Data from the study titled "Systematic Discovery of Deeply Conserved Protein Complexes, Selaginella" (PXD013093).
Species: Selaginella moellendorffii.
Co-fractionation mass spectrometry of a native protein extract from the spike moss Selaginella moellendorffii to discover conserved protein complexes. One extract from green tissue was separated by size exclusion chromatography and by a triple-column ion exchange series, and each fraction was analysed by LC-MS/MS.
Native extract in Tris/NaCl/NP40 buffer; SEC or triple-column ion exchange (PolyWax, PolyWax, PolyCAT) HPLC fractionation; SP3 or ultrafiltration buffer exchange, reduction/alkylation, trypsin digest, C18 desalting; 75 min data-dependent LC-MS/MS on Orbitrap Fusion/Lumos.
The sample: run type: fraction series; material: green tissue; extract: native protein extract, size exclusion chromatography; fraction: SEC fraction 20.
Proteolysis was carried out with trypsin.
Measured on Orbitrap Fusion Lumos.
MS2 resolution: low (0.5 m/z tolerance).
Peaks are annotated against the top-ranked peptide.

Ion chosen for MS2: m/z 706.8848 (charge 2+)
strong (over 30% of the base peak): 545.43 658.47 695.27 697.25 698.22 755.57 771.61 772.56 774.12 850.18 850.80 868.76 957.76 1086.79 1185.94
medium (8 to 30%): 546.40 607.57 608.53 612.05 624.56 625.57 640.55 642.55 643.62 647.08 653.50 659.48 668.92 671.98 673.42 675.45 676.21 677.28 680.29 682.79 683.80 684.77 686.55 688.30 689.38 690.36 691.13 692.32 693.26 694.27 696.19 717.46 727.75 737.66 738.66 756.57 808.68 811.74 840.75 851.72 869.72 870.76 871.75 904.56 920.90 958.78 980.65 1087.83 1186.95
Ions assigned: 545.43 y5; 658.47 y6; 771.61 y7; 870.76 y8; 957.76 y9; 1086.79 y10; 1185.94 y11; 642.55 b6; 755.57 b7; 868.76 b8; 640.55 y6-H2O; 624.56 b6-H2O; 737.66 b7-H2O; 698.22 precursor-H2O 2+; 546.40 y5 iso1; 643.62 b6 iso1; 659.48 y6 iso1; 756.57 b7 iso1; 772.56 y7 iso1; 869.72 b8 iso1; 871.75 y8 iso1; 958.78 y9 iso1; 1087.83 y10 iso1; 1186.95 y11 iso1
Top hit: INVESVILPDGEK
Posterior probability: 99%
Other candidates: none close
Chemical formula: C62H105N15O22 | Mass error: -0.6 ppm | Backbone bonds with an ion: 7 of 12 | Order not shown by the fragments: I1-N2, P9-K13